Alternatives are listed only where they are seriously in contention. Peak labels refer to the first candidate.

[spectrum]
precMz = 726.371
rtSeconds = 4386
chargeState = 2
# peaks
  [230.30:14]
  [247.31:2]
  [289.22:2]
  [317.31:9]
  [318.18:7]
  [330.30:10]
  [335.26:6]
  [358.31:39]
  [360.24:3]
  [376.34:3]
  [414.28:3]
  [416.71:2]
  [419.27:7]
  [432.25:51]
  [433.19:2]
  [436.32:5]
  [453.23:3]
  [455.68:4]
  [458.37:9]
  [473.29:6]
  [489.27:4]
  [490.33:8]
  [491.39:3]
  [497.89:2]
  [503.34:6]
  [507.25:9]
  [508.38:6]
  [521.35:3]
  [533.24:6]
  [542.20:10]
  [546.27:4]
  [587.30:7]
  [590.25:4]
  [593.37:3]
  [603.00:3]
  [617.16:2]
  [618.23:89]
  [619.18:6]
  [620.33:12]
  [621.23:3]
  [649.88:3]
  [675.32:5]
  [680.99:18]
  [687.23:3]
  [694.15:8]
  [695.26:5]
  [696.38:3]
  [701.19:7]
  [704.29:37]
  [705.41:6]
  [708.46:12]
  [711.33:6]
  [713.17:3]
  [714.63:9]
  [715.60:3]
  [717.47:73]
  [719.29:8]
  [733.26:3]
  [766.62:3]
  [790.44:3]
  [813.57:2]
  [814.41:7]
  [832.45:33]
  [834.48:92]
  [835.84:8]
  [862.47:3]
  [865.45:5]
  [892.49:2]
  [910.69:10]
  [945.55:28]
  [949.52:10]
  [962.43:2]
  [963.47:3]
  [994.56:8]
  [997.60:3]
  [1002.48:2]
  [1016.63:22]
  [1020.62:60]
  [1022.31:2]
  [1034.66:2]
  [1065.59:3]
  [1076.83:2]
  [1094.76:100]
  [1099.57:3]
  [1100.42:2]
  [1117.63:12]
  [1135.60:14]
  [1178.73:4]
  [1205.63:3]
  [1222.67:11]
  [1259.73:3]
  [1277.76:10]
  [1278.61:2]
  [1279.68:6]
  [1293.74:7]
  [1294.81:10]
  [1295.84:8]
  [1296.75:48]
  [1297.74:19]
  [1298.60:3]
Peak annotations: 335.26 = y2 +C[Carbamidomethyl]R; 436.32 = y3 +T; 507.25 = y4 +A; 620.33 = y5 +I; 834.48 = y7 +TI; 949.52 = y8 +D; 1020.62 = y9 +A; 1135.60 = y10 +D; 317.31 = b1 +[TMT6plex]-S; 432.25 = b2 +D; 503.34 = b3 +A; 618.23 = b4 +D; 719.29 = b5 +T; 832.45 = b6 +I; 945.55 = b7 +I; 1016.63 = b8 +A; 1117.63 = b9 +T; 1277.76 = b10 +C[Carbamidomethyl]; 419.27 = y3-NH3; 489.27 = y4-H2O; 490.33 = y4-NH3; 358.31 = y6-H2O²⁺; 1002.48 = y9-H2O; 414.28 = b2-H2O; 814.41 = b6-H2O; 1099.57 = b9-H2O; 1259.73 = b10-H2O; 289.22 = a1; 590.25 = a4; 717.47 = precursor-H2O²⁺; 433.19 = b2 M+1; 491.39 = y4-NH3 M+1; 619.18 = b4 M+1; 621.23 = y5 M+1; 1100.42 = b9-H2O M+1; 1278.61 = b10 M+1
Assignment: [TMT6plex]-SDADTIIATC[Carbamidomethyl]R
Chance of being right: 0.99
Alternatives: nothing close
Chemical formula: C56[13C]4H103N16[15N]O22S
Explained intensity: 55%
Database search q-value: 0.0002
From protein: Importin subunit alpha (PAPYR_3162, A0ABQ8UMY3)
Position in protein: 26-36
Precursor neutral mass: 1450.727 Da
Residues the ladder does not order: none

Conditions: This sample is of Paratrimastix pyriformis origin. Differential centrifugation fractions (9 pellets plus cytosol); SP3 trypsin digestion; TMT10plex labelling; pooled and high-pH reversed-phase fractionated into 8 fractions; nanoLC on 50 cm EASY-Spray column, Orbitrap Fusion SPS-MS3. Sample details: material: cells; tmt channels: differential centrifugation subcellular fractions (LOPIT). Proteins were digested with trypsin. MS instrument: Orbitrap Fusion | fragmentation: CID. MS2 resolution: low (0.5 m/z tolerance).